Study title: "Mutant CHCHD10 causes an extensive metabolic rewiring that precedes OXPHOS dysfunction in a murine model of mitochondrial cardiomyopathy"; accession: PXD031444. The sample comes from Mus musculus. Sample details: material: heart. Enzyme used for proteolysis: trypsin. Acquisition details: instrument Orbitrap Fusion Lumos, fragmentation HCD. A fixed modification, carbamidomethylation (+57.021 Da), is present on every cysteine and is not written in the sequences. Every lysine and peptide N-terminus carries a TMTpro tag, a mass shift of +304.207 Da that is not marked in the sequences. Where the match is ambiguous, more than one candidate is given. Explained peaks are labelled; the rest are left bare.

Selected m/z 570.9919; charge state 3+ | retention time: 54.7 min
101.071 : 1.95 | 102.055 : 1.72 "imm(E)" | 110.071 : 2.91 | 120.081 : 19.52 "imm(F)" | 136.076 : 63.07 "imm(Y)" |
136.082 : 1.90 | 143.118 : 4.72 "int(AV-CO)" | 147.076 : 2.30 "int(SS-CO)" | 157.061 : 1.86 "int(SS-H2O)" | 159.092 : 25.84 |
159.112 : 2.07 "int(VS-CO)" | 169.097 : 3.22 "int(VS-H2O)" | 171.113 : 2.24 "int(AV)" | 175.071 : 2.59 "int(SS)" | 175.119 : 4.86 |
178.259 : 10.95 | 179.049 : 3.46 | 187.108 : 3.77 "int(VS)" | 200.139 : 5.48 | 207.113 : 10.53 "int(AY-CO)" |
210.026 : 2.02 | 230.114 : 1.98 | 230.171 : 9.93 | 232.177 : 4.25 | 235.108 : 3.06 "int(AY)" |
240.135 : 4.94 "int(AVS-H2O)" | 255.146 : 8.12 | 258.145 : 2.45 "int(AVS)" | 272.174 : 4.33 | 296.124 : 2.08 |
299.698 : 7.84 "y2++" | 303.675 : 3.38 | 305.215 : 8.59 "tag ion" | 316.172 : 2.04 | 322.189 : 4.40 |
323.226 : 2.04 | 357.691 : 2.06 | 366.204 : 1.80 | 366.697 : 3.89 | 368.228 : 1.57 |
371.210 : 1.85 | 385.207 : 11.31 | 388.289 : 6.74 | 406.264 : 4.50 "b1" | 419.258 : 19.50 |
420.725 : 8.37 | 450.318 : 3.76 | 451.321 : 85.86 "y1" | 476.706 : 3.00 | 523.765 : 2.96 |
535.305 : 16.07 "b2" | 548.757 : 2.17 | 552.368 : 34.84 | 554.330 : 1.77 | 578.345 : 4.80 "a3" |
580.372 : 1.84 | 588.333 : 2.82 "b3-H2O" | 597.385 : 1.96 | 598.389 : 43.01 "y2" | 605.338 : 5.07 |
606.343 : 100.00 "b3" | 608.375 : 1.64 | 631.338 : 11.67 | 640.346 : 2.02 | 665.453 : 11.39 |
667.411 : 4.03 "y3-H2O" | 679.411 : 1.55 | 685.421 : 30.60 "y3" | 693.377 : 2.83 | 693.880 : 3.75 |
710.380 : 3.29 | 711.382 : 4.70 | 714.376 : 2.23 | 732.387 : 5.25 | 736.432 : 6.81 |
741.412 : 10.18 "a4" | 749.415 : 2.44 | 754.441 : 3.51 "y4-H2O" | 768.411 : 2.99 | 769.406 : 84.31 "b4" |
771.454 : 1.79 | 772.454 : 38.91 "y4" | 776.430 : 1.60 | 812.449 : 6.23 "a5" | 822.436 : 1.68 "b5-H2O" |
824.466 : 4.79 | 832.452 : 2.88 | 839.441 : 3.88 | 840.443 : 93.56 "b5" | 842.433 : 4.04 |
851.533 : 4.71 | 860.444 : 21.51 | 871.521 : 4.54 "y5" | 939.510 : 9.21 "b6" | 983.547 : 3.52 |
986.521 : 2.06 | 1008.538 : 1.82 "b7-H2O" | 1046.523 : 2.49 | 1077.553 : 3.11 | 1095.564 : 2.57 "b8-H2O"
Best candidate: TEAYAVSSFK - almost certain
Mods: only the fixed ones
Formula: C66[13C]14H125N13[15N]4O23
Calculated mass: 1709.9485 Da
Precursor mass error: +3.1 ppm
Share of listed intensity explained: 67%
Neutral mass: 1709.954 Da
Order not shown by the fragments: none